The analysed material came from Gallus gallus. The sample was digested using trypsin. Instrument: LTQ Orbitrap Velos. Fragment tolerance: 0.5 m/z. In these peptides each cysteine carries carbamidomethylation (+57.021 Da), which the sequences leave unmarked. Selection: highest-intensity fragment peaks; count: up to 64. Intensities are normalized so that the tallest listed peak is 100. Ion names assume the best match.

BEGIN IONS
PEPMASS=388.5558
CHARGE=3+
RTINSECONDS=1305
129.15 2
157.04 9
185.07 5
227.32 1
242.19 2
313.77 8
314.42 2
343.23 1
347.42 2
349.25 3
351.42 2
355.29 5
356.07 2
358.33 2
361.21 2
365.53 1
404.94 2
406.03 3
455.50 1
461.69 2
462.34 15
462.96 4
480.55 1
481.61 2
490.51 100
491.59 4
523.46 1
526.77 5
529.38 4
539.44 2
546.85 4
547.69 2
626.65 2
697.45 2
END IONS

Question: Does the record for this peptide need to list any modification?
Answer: No, none to report.

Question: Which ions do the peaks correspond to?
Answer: y1-18 (129.15); a2 (157.04); b2 (185.07); y7^2 (355.29); y10^2 (490.51); y11^2 (546.85)

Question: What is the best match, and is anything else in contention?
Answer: ALGNVGHPASIK, 99%

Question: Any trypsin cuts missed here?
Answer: No.

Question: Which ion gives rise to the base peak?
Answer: m/z 490.51 is y10^2: the last 10 residues (GNVGHPASIK), charge 2+.

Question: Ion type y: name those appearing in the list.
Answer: y7, y10 and y11.